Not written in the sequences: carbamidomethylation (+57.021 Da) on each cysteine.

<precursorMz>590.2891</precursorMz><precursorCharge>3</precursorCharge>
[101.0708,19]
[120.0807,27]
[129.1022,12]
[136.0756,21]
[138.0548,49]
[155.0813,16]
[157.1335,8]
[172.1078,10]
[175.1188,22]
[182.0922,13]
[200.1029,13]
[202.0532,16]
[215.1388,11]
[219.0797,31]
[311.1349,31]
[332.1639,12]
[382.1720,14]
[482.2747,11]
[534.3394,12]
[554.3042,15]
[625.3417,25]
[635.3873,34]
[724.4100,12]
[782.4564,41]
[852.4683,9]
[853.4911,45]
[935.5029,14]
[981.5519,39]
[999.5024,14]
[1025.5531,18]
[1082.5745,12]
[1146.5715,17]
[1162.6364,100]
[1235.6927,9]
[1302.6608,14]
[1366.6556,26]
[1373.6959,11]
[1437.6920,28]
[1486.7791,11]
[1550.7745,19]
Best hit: AM[+15.9949]LAGYFM[+15.9949]QVAHLER 0.99
Modifications: oxidation on M2 and oxidation on M8; Precursor mass error: +1.0 ppm; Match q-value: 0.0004; Residues the ladder does not order: A1-M2, G5-Y6, H12-E14
Annotated peaks:
* 175.1188 = y1
* 554.3042 = y4
* 625.3417 = y5
* 724.4100 = y6
* 852.4683 = y7
* 999.5024 = y8
* 1146.5715 = y9
* 1366.6556 = y11
* 1437.6920 = y12
* 1550.7745 = y13
* 219.0797 = b2
* 332.1639 = b3
* 935.5029 = y8-CH4SO
* 1082.5745 = y9-CH4SO
* 1302.6608 = y11-CH4SO
* 1373.6959 = y12-CH4SO
* 1486.7791 = y13-CH4SO
* 155.0813 = b2-CH4SO
* 101.0708 = immonium Q
* 120.0807 = immonium F
* 136.0756 = immonium Y

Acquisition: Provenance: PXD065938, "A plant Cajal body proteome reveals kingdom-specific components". The sample under study is from Nicotiana benthamiana. Sample details: material: leaf nuclear fractions and isolated Cajal bodies; extract: fluorescence-activated sorted nuclei and particles, crosslink reversed; method: label-free, Orbitrap Exploris 480, top20 HCD; pooled peak list. Protein digestion was performed with trypsin. The software merged each recognised isotope cluster into one peak at charge 1.